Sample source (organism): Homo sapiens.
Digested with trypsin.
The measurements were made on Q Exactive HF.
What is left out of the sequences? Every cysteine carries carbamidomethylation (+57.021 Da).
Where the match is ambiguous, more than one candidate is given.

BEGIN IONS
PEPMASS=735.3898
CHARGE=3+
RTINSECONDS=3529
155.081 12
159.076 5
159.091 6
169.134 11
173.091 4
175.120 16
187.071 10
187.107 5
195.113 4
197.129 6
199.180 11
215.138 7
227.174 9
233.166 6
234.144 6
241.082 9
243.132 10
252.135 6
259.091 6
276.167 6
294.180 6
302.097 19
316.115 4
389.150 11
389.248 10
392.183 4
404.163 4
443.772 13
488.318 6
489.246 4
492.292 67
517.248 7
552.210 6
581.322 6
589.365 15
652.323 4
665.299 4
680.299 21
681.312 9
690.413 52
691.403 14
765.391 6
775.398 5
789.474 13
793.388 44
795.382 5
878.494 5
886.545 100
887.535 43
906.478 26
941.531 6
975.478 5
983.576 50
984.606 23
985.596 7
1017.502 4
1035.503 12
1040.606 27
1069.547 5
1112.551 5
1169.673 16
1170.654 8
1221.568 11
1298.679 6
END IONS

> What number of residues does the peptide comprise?
Peptide length = 19 residues.

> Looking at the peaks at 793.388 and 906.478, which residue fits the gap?
A residue mass of 113.084, that of leucine or isoleucine (L/I), matches the observed gap of 113.090.

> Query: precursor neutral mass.
Using (m/z − 1.00728) × 3, the mass is 2203.148 Da.

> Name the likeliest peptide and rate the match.
KCDLYLLEEGPPVTTVLTR
Reliability: 99%

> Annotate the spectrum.
155.081 (GP internal) | 159.076 (EG-CO internal) | 169.134 (PV-CO internal) | 175.120 (y1) | 187.071 (EG internal) | 195.113 (PP internal) | 197.129 (PV internal) | 199.180 (LL-CO internal) | 215.138 (LT internal) | 227.174 (LL internal) | 241.082 (EE-H2O internal) | 243.132 (LE internal) | 252.135 (GPP internal) | 259.091 (EE internal) | 276.167 (y2) | 294.180 (PPV internal) | 316.115 (EEG internal) | 389.150 (CDL internal) | 389.248 (y3) | 392.183 (DLY internal) | 404.163 (b3) | 443.772 (y8++) | 488.318 (y4) | 489.246 (a4) | 492.292 (y9++) | 517.248 (b4) | 552.210 (CDLY internal) | 589.365 (y5) | 680.299 (b5) | 690.413 (y6) | 765.391 (a6) | 789.474 (y7) | 793.388 (b6) | 886.545 (y8) | 906.478 (b7) | 983.576 (y9) | 1017.502 (b8-H2O) | 1035.503 (b8) | 1040.606 (y10) | 1169.673 (y11) | 1221.568 (b10) | 1298.679 (y12)